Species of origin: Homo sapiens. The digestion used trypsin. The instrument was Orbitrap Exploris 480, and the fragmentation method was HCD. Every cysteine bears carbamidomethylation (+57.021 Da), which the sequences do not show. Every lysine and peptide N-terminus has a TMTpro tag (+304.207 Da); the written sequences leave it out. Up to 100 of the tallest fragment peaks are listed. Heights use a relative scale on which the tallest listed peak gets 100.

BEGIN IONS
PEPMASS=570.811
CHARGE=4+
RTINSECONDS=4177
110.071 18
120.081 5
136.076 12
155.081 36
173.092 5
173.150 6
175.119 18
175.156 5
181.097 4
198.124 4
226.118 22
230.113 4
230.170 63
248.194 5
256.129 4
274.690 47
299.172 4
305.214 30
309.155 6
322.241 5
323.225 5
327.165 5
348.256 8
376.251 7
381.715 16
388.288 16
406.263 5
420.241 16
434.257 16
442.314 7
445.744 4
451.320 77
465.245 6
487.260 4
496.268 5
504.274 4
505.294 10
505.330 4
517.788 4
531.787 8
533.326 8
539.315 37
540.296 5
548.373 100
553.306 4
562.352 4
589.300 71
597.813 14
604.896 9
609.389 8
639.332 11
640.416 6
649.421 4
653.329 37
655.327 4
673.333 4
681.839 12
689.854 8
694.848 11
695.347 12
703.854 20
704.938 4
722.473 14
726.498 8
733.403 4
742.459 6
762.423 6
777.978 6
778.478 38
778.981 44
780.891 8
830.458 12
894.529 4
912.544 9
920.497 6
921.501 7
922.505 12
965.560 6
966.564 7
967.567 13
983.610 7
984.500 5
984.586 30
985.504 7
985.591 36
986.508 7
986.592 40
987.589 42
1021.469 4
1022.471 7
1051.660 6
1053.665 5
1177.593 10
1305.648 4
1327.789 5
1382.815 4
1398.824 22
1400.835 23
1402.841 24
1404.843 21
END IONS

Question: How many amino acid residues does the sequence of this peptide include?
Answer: 15 residues in total.

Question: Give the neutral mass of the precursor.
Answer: Neutral mass: 2279.215 Da; formula: (m/z − 1.00728) × 4.

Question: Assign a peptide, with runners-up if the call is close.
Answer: RWDQTADQTPGATPK - 99%

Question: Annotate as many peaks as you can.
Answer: int. PGA (226.12), int. GAT (230.11), int. TPG (256.13), y2^2+ (274.69), cleaved tag (305.21), int. QTP-18 (309.16), int. QTP (327.17), b3^2+ (381.72), b4^2+ (445.74), y1 (451.32), b5-18^2+ (487.26), b5^2+ (496.27), b6^2+ (531.79), y2 (548.37), b7^2+ (589.30), y3 (649.42), b8^2+ (653.33), b9-18^2+ (694.85), b9-17^2+ (695.35), b9^2+ (703.85), b3 (762.42), b11^2+ (780.89), b7 (1177.59), b8 (1305.65)

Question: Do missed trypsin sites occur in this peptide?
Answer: missed=1; after R1.

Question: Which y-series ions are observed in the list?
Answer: y1, y2 and y3.

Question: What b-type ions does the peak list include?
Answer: b3, b4, b5, b6, b7, b8, b9 and b11.